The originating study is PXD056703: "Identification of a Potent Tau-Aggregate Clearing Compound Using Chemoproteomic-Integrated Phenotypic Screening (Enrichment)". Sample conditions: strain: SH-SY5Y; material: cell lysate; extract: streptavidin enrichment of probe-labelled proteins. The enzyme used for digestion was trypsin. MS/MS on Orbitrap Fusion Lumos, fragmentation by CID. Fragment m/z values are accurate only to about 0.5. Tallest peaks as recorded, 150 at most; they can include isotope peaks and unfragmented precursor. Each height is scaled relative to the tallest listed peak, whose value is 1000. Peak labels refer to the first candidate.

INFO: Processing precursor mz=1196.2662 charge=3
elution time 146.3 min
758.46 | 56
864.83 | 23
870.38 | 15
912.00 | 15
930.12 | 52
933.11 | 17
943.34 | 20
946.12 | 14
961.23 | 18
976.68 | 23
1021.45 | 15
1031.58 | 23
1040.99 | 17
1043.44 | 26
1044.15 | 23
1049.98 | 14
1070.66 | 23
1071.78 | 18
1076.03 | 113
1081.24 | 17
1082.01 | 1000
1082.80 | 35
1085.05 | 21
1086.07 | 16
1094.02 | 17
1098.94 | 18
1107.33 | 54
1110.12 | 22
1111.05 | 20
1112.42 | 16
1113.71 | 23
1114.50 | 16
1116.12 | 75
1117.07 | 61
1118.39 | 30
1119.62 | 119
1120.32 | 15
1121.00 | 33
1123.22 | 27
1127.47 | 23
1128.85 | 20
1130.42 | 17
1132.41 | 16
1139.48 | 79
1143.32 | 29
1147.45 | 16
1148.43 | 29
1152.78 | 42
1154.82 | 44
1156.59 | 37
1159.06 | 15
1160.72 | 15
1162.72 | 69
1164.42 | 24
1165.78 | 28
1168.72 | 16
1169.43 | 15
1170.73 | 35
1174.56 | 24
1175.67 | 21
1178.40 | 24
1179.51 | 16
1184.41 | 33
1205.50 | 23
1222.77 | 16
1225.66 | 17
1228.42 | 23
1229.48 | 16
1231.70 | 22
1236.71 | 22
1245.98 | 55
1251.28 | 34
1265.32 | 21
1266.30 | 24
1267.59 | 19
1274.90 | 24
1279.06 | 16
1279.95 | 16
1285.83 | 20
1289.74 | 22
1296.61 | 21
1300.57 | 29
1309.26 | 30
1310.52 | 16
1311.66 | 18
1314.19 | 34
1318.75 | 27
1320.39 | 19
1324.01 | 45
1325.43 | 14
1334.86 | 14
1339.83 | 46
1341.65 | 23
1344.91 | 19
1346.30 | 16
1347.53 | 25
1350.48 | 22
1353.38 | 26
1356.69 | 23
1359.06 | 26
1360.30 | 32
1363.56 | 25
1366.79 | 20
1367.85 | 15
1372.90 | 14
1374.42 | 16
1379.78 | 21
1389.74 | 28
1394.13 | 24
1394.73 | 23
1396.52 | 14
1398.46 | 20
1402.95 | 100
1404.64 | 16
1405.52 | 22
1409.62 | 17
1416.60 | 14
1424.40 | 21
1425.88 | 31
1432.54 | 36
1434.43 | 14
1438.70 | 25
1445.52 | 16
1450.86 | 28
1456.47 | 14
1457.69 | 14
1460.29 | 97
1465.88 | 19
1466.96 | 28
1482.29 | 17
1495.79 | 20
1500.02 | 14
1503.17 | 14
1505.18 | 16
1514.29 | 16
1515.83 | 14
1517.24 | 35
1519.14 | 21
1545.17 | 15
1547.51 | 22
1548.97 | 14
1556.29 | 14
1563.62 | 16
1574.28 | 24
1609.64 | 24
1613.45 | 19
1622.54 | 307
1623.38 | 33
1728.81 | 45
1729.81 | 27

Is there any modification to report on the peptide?
Affirmative: a TMT 6/10/11-plex tag on K15.

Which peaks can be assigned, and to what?
* 1076.03 = y28-H2O^3
* 1082.01 = y28^3
* 1119.62 = y29^3
* 1127.47 = y10
* 1402.95 = y23^2
* 1460.29 = y24^2
* 1622.54 = y28^2
* 1728.81 = y16
* 1729.81 = y16+i

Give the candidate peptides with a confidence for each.
MVIPGGIDVNTYLQK(tmt)PSQGMTAADDFFQGTR
How sure: 0.99
Runners-up: none in contention